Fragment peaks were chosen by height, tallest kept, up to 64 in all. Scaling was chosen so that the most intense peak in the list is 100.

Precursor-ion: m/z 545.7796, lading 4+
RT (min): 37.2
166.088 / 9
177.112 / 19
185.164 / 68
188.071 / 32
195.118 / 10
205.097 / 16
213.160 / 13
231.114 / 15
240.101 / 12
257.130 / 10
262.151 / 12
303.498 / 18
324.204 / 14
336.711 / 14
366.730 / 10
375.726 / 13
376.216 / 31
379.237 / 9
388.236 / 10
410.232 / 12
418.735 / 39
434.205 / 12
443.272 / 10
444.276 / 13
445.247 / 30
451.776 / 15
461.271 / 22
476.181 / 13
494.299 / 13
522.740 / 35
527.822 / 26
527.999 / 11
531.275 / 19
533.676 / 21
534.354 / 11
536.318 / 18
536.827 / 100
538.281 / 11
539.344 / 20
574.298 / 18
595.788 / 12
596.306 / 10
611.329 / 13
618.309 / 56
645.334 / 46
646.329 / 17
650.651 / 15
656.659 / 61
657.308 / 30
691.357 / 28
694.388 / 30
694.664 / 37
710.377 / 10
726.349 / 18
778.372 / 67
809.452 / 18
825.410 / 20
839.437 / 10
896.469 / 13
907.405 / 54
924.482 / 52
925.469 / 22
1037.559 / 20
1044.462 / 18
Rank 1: VIDLRPEDVVHESGSLGDRS (prob. 0.90)
Mods: none | Precursor mass error: +1.1 ppm | Backbone bonds with an ion: 8 of 19 | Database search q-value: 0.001 | Protein match: Synaptotagmin-like protein 4 (SYTL4, Q96C24) | Location: 275-294 | Protein's organism: Homo sapiens
Peak labels:
262.151,y2
434.205,y4
778.372,y8
907.405,y9
1044.462,y10
522.740,y10^2
618.309,y17^3
656.659,y18^3
213.160,b2
1037.559,b9
185.164,a2

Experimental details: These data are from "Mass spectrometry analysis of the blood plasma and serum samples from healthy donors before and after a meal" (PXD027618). Taxon: Homo sapiens. Sample details: material: blood serum; clinical group: healthy; extract: endogenous peptides (below 10 kDa ultrafiltrate, C18 desalted). Protease digestion: not performed. Acquired on Q Exactive HF.